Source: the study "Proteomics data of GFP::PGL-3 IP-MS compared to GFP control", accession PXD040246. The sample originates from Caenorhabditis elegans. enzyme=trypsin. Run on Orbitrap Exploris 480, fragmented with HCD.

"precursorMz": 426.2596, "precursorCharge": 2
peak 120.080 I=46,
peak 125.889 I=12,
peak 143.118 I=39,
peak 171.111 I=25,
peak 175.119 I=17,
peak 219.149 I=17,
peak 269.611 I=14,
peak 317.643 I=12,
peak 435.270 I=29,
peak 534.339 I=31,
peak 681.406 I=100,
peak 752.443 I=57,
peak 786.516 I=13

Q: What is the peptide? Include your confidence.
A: VAFVLFR - 0.99

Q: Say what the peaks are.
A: 681.406 [y5]; 752.443 [y6]; 120.080 [imm F]; 143.118 [a2]; 534.339 [y4]; 435.270 [y3]; 171.111 [b2]; 175.119 [y1]

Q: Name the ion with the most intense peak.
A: m/z: 681.406 | Ion: y5 | Description: the last 5 residues (FVLFR), charge 1+

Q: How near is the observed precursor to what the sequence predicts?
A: Taking 426.2605 as the calculated m/z, the error equals -2.2 ppm.

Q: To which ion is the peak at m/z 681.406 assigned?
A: What appears at m/z 681.406 is y5, namely the last 5 residues (FVLFR), charge 1+.

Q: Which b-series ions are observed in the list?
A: b2.